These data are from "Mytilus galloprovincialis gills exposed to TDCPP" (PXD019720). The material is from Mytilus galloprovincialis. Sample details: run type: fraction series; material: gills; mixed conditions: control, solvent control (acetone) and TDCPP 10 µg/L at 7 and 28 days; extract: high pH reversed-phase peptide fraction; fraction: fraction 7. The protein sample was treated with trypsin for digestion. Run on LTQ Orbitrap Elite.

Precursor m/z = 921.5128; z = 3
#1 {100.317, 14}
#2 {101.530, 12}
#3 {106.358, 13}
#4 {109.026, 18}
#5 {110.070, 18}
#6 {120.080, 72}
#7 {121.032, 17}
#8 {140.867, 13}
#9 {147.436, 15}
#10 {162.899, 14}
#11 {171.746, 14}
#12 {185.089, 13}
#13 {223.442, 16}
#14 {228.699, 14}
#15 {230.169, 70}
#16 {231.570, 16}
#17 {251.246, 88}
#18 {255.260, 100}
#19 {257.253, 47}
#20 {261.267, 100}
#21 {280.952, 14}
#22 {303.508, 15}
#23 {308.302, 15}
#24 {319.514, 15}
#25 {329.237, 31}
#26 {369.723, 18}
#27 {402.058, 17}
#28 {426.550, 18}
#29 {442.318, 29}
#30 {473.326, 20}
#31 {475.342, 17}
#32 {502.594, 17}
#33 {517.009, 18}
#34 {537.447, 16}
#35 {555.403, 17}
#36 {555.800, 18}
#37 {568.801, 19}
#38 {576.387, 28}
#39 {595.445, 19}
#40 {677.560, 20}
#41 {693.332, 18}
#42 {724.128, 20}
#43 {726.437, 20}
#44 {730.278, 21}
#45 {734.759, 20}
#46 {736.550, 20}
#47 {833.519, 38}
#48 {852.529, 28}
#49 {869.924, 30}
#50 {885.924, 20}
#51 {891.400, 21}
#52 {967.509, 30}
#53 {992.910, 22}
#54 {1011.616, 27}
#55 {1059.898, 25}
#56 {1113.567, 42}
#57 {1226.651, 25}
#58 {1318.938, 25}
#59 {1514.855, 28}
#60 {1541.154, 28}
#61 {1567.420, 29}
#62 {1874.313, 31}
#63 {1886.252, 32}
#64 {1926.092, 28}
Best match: [TMT6plex]-YGTGSLTGFLSTDSVTIGSITVK[TMT6plex]
Assignment confidence: 60%
Alternative assignments: other [40%]
Precursor neutral mass: 2761.517 Da
Assigned peaks:
120.080  Imm-F
230.169  tag ion
1113.567  b9
833.519  y6
576.387  y3
1226.651  b10
475.342  y2